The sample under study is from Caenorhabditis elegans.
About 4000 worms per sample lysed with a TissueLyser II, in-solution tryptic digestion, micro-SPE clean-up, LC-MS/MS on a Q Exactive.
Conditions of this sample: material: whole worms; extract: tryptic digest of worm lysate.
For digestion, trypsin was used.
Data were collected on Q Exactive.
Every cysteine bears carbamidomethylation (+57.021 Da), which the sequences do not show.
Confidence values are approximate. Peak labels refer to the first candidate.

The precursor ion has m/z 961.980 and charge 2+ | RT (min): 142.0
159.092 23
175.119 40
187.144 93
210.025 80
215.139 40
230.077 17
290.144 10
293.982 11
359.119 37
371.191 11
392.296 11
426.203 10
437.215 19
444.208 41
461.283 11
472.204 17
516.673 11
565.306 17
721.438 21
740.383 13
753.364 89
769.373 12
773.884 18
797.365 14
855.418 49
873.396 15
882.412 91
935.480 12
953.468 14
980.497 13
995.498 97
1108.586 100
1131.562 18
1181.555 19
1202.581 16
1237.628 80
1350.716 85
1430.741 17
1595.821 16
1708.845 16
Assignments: 1108.586 is y9 | 995.498 is y8 | 187.144 is a2 | 882.412 is y7 | 753.364 is y6 | 1350.716 is y11 | 1237.628 is y10 | 444.208 is b4 | 215.139 is b2 | 175.119 is y1 | 359.119 is internal NDE | 437.215 is y3 | 565.306 is y4 | 230.077 is internal ND | 472.204 is internal LNDE | 1708.845 is y14 | 953.468 is prec-NH3++ | 797.365 is b7-H2O | 740.383 is y12++ | 290.144 is y2 | 426.203 is b4-H2O
Sequence: TLNDELELIEGMKFDR
Estimated confidence: 99%
Alternative assignments: none
Mods: none
Molecular formula: C83H135N21O29S
Monoisotopic mass: 1921.9455 Da
Matched intensity: 71%
Backbone bonds with an ion: 12 of 15
Protein: Chaperonin homolog Hsp-60, mitochondrial (hsp-60, P50140)
Residues: 197-212
Precursor neutral mass: 1921.945 Da
Residues whose order the peaks leave open: T1-L2, N3-D4, G11-M12